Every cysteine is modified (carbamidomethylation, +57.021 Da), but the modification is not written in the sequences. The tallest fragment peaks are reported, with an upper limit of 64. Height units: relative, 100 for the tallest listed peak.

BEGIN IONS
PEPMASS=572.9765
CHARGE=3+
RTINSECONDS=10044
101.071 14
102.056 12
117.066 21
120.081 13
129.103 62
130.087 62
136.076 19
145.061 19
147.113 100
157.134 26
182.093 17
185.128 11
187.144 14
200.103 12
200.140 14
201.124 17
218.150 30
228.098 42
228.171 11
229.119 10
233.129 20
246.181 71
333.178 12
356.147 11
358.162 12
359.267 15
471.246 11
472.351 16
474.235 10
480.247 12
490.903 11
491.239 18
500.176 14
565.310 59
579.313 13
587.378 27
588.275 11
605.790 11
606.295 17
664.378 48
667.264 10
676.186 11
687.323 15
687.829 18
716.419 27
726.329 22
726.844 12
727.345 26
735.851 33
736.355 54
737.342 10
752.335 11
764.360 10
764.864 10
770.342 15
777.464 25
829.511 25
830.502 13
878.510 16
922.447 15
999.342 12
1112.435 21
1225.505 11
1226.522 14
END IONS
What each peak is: 565.310: y4, 664.378: y5 +V, 777.464: y6 +L, 878.510: y7 +T, 726.329: b7, 922.447: b9-H2O, 102.056: imm E, 136.076: imm Y
Sequence: SPVSPEELTLVYNLR
How sure: 0.90
Calculated mass: 1715.9094 Da
Mass error: -1.0 ppm
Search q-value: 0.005
Protein match: Small ribosomal subunit protein mS29 (DAP3, A0A8V1ADP8)
Protein positions: 292-306
Protein's organism: Gallus gallus
Observed mass: 1715.908 Da

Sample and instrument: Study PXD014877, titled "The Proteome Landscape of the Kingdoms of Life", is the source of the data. Experimental condition: organism: Gallus gallus; fraction: high-pH fraction 7. Digestion protease: trypsin. Note that the data were acquired on Q Exactive with HCD fragmentation.